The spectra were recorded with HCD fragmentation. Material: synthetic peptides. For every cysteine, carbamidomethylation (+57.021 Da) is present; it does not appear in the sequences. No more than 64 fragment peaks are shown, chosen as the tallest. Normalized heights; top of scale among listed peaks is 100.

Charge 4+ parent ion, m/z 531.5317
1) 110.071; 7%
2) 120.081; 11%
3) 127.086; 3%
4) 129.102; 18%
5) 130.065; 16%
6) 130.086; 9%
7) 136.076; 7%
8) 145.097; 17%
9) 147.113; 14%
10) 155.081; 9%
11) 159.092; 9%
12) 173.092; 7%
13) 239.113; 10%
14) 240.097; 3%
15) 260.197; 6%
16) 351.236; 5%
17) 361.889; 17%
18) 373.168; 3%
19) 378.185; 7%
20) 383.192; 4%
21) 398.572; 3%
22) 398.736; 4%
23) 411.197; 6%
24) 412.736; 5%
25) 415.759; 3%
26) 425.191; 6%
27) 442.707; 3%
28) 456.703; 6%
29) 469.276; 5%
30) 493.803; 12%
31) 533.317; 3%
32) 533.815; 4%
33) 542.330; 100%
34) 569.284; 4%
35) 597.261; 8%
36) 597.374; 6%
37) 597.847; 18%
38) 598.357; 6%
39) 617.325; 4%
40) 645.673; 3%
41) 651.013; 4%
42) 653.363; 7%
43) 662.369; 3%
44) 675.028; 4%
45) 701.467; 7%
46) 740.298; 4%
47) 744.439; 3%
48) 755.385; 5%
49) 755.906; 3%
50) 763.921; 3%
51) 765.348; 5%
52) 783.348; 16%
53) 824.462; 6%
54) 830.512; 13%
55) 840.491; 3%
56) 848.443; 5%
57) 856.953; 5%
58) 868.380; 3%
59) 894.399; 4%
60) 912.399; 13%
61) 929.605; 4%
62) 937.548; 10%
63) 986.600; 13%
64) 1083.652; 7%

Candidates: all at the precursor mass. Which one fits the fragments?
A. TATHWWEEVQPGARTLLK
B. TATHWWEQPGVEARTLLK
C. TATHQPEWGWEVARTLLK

B
Matched b and y ions: 13 for A, 19 for B and 10 for C.

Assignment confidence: 0.99
Peak annotations: 110.071 is H immonium; 129.102 is y1-18; 130.086 is y1-17; 145.097 is a2; 147.113 is y1; 155.081 is b2-18; 159.092 is W immonium; 173.092 is b2; 239.113 is internal TH; 260.197 is y2; 351.236 is y6^2; 361.889 is y10^3; 373.168 is internal WW; 383.192 is internal PGVE; 411.197 is b4; 415.759 is y7^2; 425.191 is internal THW; 456.703 is b7^2; 493.803 is y9^2; 533.815 is y10-17^2; 542.330 is y10^2; 597.847 is y11-17^2; 617.325 is y15^3; 651.013 is y16^3; 662.369 is y12-17^2; 701.467 is y6; 763.921 is y13^2; 765.348 is b6-18; 830.512 is y7; 848.443 is y14-17^2; 856.953 is y14^2; 912.399 is b7; 986.600 is y9; 1083.652 is y10